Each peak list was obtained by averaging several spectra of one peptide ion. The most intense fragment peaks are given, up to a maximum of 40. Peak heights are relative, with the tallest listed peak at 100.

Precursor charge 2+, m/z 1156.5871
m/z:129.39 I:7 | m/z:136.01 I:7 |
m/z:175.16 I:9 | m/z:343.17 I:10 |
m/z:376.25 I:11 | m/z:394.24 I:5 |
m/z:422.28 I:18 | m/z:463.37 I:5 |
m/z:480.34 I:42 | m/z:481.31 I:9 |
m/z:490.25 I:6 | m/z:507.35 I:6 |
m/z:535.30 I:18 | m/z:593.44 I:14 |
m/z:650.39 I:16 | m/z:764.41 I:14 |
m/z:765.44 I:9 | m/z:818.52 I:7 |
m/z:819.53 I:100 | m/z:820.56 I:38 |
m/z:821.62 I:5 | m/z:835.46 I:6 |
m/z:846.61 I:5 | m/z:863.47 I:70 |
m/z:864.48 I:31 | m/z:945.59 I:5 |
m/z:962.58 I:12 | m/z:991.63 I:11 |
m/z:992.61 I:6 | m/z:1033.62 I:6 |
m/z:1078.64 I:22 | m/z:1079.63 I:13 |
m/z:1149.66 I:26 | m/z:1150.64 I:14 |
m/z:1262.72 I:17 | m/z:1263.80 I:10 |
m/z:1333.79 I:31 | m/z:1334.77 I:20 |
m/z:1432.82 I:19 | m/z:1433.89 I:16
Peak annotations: 175.16 [y1], 480.34 [y4], 593.44 [y5], 819.53 [y7], 991.63 [y9], 1078.64 [y10], 1149.66 [y11], 1262.72 [y12], 1333.79 [y13], 1432.82 [y14], 463.37 [y4-NH3], 422.28 [b3-NH3], 535.30 [b4-NH3], 650.39 [b5-NH3], 764.41 [b6-NH3], 863.47 [b7-NH3], 962.58 [b8-NH3], 1033.62 [b9-NH3], 136.01 [imm Y], 481.31 [y4 M+1], 765.44 [b6-NH3 M+1], 820.56 [y7 M+1], 864.48 [b7-NH3 M+1], 992.61 [y9 M+1], 1079.63 [y10 M+1], 1150.64 [y11 M+1], 1263.80 [y12 M+1], 1334.77 [y13 M+1], 1433.89 [y14 M+1]
Proposed sequence: QYFLDNVVALASGDPEIPHAR (confidence 99%)
Modifications: none
Monoisotopic mass: 2311.1597 Da
Matched intensity: 89%
Residues the ladder does not order: Q1-V7, G13-D14, P15-E16, P18-A20

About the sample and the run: In terms of species, the sample is from Zea mays. Peptides were fragmented with HCD. Fragment m/z values are accurate only to about 0.5.